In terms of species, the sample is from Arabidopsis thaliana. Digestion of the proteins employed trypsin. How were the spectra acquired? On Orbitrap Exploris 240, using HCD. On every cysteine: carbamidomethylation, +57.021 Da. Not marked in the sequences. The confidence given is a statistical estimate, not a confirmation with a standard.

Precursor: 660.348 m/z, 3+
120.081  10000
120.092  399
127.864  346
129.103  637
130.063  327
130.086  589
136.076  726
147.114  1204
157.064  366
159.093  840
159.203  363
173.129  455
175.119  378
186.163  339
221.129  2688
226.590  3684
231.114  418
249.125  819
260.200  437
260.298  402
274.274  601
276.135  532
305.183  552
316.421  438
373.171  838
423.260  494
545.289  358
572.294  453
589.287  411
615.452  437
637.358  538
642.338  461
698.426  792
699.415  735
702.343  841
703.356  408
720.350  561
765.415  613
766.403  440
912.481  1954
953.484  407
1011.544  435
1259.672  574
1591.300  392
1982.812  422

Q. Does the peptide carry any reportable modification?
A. Nope.

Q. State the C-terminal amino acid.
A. Residue: lysine (K).

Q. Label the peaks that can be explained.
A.
147.11  y1 +K
260.20  y2 +L
423.26  y3 +Y
637.36  y5 +DV
765.42  y6 +Q
912.48  y7 +F
1011.54  y8 +V
1259.67  y10 +FT
249.13  b2 +TF
720.35  b7
129.10  y1-H2O
130.09  y1-NH3
231.11  b2-H2O
702.34  b7-H2O
221.13  a2
276.14  FQ internal
373.17  TGVD internal
120.08  imm. F
136.08  imm. Y

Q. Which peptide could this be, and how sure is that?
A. TFTGVDVFTVFQDVYLK, 99%

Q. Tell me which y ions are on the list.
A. y1, y2, y3, y5, y6, y7, y8 and y10.

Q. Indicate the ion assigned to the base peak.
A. The peak at m/z 120.081 comes from imm. F, that is, the immonium ion of phenylalanine.

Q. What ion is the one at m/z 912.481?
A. m/z 912.481: y7, the last 7 residues (FQDVYLK), charge 1+.

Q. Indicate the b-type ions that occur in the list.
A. b2 and b7.